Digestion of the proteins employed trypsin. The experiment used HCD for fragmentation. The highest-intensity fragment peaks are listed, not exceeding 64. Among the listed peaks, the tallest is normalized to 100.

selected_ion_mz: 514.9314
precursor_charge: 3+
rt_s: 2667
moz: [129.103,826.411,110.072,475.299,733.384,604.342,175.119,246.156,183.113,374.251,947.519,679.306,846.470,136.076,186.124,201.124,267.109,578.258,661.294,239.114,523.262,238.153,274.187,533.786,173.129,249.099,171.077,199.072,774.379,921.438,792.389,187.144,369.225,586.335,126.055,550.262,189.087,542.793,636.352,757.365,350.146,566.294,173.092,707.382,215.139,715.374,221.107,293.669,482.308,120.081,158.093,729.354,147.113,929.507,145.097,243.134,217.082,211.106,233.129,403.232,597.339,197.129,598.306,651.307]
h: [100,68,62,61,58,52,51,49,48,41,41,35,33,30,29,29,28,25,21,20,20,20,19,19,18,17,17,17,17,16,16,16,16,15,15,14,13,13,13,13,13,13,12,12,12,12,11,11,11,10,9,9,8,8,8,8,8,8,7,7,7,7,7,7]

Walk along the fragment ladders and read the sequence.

The precursor, m/z 514.9314 with charge state 3+, has neutral mass 1541.772 Da.

The y ladder begins at 19.018 (water plus a proton) and is read from the C-terminus:
y1 175.119: +156.101 = R
y2 246.156: +71.037 = A
y3 374.251: +128.095 = K
y4 475.299: +101.048 = T
y5 604.342: +129.043 = E
y6 733.384: +129.042 = E
y7 846.470: +113.086 = L/I
y8 947.519: +101.049 = T
Last y ion to whole peptide (MH+): 595.26 = a gap that this step does not resolve

Partial sequence: <gap 595.26>TLEETKAR. Any L could be I.

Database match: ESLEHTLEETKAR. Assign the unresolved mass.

595.26 Da is ESLEH, whose residues add up to 595.260.
Whole peptide: calculated 1541.769 Da, measured 1541.772.

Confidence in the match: 99%
Assigned peaks:
110.072,imm. H
158.093,y(1)-NH3
173.129,SL-CO internal
175.119,y(1)
183.113,SL-H2O internal
187.144,TL-CO internal
189.087,a(2)
197.129,TL-H2O internal
199.072,b(2)-H2O
201.124,SL internal
215.139,TL internal
217.082,b(2)
238.153,y(4)++
239.114,HT internal
243.134,LE internal
246.156,y(2)
249.099,EH-H2O internal
267.109,EH internal
293.669,y(5)-H2O++
374.251,y(3)
475.299,y(4)
533.786,y(9)-H2O++
542.793,y(9)++
578.258,b(5)-H2O
586.335,y(5)-H2O
598.306,y(10)-H2O++
604.342,y(5)
679.306,b(6)-H2O
715.374,y(6)-H2O
733.384,y(6)
792.389,b(7)-H2O
846.470,y(7)
921.438,b(8)-H2O
929.507,y(8)-H2O
947.519,y(8)